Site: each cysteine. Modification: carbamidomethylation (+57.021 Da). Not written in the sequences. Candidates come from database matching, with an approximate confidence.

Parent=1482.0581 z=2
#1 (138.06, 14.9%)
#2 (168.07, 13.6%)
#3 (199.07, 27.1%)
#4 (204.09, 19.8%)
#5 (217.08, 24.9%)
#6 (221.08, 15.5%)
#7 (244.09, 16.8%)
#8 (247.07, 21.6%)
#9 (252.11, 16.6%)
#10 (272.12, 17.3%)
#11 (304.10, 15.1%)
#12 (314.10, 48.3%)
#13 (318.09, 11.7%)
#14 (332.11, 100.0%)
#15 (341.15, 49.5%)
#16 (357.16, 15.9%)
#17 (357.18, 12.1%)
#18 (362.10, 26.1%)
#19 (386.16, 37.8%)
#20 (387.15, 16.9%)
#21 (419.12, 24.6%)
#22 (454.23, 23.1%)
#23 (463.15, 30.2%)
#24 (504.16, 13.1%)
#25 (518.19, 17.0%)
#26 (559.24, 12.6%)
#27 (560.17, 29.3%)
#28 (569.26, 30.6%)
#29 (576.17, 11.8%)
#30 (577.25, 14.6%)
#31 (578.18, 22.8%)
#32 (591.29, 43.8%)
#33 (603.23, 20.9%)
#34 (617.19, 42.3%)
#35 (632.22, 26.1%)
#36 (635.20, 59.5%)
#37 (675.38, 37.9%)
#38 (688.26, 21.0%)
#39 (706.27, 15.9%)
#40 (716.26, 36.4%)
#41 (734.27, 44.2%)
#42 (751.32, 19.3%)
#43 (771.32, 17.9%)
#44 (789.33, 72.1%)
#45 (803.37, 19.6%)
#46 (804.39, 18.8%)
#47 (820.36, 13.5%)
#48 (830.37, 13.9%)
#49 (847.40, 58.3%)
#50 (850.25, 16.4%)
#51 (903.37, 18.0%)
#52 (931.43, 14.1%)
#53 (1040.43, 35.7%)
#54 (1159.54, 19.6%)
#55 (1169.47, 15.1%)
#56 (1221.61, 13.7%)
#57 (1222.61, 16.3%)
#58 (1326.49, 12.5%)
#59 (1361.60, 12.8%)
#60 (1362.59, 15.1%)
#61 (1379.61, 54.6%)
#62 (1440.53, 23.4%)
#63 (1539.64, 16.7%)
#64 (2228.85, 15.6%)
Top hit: DTDMDGVGDQCDNCPLEHNPDQLDSD picked at isotope +1
Confidence in the match: 90%
Chemical formula: C114H172N34O53S3 | Calculated mass: 2961.0971 Da | Share of listed intensity explained: 68% | Cleavages seen: 14 of 25 | Protein: Thrombospondin-1 (THBS1, P07996) | Position in protein: 823-848 | Precursor neutral mass: 2962.102 Da (M+1 peak) | Residues whose order the peaks leave open: D1-T2, G8-N13, P15-L16, P20-D21, Q22-D24, S25-D26
Ions assigned: b(2)-H2O 199.07, b(2) 217.08, y(2) 221.08, DQ internal 244.09, DM internal 247.07, HN internal 252.11, DGV internal 272.12, MDG internal 304.10, b(3)-H2O 314.10, y(3)-H2O 318.09, b(3) 332.11, PDQ internal 341.15, DQL internal 357.18, DMD internal 362.10, DMDG internal 419.12, PDQL internal 454.23, b(4) 463.15, y(5)-H2O 559.24, b(5)-H2O 560.17, PDQLD internal 569.26, y(5) 577.25, b(5) 578.18, PLEHN internal 591.29, b(6)-H2O 617.19, b(6) 635.20, a(7) 706.27, b(7)-H2O 716.26, b(7) 734.27, y(7)-H2O 771.32, y(7) 789.33, y(8) 903.37, y(9) 1040.43, y(10) 1169.47, y(12)-H2O 1361.60, y(12)-H2O iso1 1362.59, y(12) 1379.61, y(13) 1539.64, y(19) 2228.85

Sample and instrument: Sampled organism(s): Homo sapiens. The sample: material: T lymphocyte nuclei; silac mix: resting vs IL-2 stimulated 5 min. Fragmentation method: HCD.